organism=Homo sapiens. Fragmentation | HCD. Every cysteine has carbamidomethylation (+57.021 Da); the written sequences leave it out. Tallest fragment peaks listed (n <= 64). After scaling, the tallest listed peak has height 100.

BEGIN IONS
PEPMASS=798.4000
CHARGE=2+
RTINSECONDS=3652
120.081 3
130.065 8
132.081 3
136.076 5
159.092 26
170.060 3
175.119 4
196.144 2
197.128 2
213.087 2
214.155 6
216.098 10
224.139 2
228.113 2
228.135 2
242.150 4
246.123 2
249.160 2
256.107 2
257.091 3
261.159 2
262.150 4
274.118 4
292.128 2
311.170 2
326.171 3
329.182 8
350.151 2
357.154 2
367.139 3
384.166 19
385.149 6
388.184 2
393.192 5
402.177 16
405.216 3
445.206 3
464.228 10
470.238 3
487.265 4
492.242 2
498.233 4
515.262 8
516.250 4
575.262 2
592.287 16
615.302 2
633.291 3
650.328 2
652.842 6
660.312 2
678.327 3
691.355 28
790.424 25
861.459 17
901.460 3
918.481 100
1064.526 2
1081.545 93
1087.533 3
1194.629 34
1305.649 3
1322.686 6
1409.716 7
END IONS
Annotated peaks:
y9 918.481
y10 1081.545
y11 1194.629
y6 691.355
W immonium 159.092
y7 790.424
b3-18 384.166
y8 861.459
b3 402.177
y5 592.287
SQ internal 216.098
y4 464.228
SQL internal 329.182
b4 515.262
y13 1409.716
y12 1322.686
y12-18^2 652.842
b3-17 385.149
QL-28 internal 214.155
y3 393.192
Y immonium 136.076
b2 274.118
y1 175.119
y2 262.150
QL internal 242.150
a4 487.265
b4-17 498.233
y9-17 901.460
b5 678.327
QLY internal 405.216
y12-17 1305.649
y5-17 575.262
SQLY internal 492.242
y10-17 1064.526
a2 246.123
YGA internal 292.128
VQ internal 228.135
a5 650.328
b5-18 660.312
b2-18 256.107
SQL-18 internal 311.170
Rank 1: WSQLYGAVVQAMSR
ID confidence: 0.99
Modified residues: none | Chemical formula: C71H110N20O20S | Calculated mass: 1594.7926 Da | Precursor error: -4.5 ppm | Matched intensity: 89% | Cleavages seen: 13 of 13 | Source protein: Neuroglobin (NGB, Q9NPG2) | Taxon: Homo sapiens | Observed mass: 1594.785 Da